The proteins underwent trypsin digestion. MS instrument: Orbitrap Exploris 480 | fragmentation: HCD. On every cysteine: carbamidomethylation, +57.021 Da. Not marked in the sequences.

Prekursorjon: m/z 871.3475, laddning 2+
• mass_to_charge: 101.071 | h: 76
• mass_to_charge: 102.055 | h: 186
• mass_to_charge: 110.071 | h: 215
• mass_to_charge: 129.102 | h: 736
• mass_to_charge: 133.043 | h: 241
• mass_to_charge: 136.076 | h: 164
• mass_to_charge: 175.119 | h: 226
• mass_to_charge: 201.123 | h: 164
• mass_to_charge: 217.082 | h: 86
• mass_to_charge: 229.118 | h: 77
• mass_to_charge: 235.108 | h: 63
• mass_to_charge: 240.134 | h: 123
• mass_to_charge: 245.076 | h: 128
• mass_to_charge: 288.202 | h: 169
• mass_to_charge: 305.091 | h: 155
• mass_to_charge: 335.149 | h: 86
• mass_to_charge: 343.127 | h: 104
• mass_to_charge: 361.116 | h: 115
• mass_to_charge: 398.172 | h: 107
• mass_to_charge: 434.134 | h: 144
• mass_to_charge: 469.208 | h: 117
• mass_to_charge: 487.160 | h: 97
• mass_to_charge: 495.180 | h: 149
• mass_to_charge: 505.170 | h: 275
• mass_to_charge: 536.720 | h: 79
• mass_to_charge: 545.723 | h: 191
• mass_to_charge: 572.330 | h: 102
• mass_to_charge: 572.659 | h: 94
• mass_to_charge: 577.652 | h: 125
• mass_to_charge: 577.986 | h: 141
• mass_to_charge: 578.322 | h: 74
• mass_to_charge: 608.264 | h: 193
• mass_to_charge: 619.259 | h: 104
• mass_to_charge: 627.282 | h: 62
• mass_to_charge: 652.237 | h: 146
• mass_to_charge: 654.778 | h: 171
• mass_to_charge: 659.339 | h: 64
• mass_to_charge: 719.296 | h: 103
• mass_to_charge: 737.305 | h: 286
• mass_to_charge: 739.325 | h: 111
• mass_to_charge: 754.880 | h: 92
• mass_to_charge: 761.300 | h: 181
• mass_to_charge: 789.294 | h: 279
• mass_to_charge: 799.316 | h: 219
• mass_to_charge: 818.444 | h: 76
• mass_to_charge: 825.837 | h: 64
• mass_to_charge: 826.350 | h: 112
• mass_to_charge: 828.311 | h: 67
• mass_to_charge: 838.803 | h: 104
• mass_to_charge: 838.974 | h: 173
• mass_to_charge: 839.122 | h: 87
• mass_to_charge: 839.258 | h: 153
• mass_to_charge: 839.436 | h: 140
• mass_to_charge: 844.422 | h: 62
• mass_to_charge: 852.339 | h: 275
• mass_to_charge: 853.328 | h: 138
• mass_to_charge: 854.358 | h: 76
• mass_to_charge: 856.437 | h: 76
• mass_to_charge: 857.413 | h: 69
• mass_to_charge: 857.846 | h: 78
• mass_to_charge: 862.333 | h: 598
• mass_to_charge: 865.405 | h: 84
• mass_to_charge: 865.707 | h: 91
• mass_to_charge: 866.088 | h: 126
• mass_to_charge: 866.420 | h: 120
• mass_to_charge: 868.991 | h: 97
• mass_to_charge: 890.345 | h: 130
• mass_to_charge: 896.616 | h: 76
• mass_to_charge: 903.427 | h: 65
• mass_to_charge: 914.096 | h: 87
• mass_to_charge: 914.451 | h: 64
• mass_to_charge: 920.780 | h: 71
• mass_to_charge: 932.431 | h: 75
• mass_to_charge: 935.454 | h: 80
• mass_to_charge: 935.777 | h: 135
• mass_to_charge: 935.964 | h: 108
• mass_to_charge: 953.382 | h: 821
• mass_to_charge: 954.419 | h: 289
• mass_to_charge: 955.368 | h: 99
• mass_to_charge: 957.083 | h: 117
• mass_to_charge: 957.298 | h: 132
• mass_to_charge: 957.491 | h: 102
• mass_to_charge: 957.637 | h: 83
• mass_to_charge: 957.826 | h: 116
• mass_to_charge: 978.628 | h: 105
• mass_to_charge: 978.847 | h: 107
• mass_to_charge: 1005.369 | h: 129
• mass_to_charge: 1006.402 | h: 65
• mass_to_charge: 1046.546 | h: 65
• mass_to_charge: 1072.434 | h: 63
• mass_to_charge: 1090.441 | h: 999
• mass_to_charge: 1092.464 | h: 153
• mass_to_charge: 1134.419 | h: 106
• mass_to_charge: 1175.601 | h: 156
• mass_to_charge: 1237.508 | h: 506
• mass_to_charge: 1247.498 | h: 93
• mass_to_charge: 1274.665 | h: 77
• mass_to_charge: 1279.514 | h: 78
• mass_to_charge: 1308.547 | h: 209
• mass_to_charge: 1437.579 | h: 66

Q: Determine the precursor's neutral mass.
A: M = (m/z − 1.00728) × 2 = 1740.680 Da.

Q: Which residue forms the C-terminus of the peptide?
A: Arginine (R)

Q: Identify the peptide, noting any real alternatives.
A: SGCEAFHTDELCCR
Conf.: 0.90
Other contenders: n/a

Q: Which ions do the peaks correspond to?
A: immonium E at 102.055 | immonium H at 110.071 | immonium C(cam) at 133.043 | y1 at 175.119 | int TD at 217.082 | int DE at 245.076 | b3 at 305.091 | y2 at 335.149 | int CEA at 361.116 | b4 at 434.134 | b5-H2O at 487.160 | y3 at 495.180 | b5 at 505.170 | y8-H2O++ at 536.720 | y8++ at 545.723 | y4 at 608.264 | y9++ at 619.259 | b6 at 652.237 | y10++ at 654.778 | y11++ at 719.296 | y5 at 737.305 | a7 at 761.300 | b7 at 789.294 | y12++ at 799.316 | y6 at 852.339 | prec-H2O++ at 862.333 | b8 at 890.345 | y7 at 953.382 | b9 at 1005.369 | y8-H2O at 1072.434 | y8 at 1090.441 | b10 at 1134.419 | y9 at 1237.508 | b11 at 1247.498 | y10 at 1308.547 | y11 at 1437.579

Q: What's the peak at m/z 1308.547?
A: That peak, m/z 1308.547, is y10: the last 10 residues (AFHTDELCCR), charge 1+.

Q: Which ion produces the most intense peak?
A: Peak m/z 1090.441 -> y8: the last 8 residues (HTDELCCR), charge 1+.

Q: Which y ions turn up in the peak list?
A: y1, y2, y3, y4, y5, y6, y7, y8, y9, y10, y11 and y12.

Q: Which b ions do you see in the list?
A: b3, b4, b5, b6, b7, b8, b9, b10 and b11.